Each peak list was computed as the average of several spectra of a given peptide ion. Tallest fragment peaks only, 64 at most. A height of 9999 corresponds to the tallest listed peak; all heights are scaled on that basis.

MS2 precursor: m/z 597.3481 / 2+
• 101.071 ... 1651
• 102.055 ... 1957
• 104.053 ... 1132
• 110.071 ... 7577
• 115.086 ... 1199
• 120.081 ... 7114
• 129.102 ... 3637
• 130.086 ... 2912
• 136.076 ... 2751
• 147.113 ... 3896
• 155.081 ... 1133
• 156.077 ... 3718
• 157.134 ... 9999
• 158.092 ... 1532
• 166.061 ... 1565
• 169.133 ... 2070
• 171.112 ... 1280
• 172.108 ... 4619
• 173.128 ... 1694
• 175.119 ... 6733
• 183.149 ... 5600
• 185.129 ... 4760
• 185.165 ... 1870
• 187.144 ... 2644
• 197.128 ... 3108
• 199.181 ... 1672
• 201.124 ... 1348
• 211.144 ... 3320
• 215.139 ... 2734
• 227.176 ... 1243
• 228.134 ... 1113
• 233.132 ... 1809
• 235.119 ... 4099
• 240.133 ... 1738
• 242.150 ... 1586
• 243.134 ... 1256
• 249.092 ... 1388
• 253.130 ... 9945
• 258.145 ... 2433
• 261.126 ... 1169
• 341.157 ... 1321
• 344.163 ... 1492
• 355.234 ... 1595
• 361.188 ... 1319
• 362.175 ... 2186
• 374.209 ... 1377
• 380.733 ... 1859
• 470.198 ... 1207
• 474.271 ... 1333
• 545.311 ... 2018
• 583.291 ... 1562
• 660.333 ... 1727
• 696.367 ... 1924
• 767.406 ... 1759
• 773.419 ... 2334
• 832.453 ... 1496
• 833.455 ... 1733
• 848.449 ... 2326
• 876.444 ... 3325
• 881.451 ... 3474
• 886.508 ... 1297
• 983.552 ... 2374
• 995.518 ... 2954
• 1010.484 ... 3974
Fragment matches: 175.119 y1 +R | 361.188 y3 +GE | 474.271 y4 +L | 545.311 y5 +A | 660.333 y6 +D | 773.419 y7 +L | 886.508 y8 +L | 983.552 y9 +P | 211.144 b2 +PL | 158.092 y1-NH3 | 344.163 y3-NH3 | 183.149 a2 | 102.055 imm. E
Possible identities:
1. PLPLLDALGER 0.99
Mods: none
Monoisotopic mass: 1192.6816 Da
Matched intensity: 19%
Backbone bonds with an ion: 8 of 10
Species: Escherichia coli

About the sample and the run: Derived from Escherichia coli. Fragmentation was done with HCD.